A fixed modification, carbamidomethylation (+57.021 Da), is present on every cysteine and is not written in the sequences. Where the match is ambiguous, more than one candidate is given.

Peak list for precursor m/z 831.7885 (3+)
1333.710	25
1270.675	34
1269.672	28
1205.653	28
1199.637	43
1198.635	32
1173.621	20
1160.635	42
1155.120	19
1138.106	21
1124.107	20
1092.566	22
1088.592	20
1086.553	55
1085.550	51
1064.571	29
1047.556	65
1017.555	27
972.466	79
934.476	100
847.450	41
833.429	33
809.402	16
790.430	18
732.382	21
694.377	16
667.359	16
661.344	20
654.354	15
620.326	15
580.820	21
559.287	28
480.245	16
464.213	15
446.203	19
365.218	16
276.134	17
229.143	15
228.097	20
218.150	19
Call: IATDTSLRYAIQLITTANLVCR
Est. probability: 90%
Molecular formula: C108H185N31O34S
Precursor mass error: +0.6 ppm
Bond coverage: 9 of 21
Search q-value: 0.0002
Protein match: RuvB-like helicase 2 (rept, Q9V3K3)
Residues: 389-410
Organism: Drosophila melanogaster
Precursor neutral mass: 2492.344 Da
Residues the ladder does not order: I1-A2, T3-A10, N18-R22
What each peak is:
661.344: y5+
732.382: y6+
833.429: y7+
934.476: y8+
1047.556: y9+
1160.635: y10+
1155.120: y20++
1092.566: b10+
1205.653: b11+
1333.710: b12+
667.359: b12++
1064.571: a10+

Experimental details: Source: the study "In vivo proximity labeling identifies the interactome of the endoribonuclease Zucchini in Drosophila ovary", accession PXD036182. Species of origin: Drosophila melanogaster. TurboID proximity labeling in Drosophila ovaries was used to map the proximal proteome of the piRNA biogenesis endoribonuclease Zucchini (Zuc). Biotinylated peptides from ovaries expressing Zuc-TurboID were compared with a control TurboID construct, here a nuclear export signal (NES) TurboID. Sample conditions: material: ovary; extract: streptavidin-enriched biotinylated peptides. Enzyme: trypsin. MS instrument: Orbitrap Eclipse | fragmentation: HCD.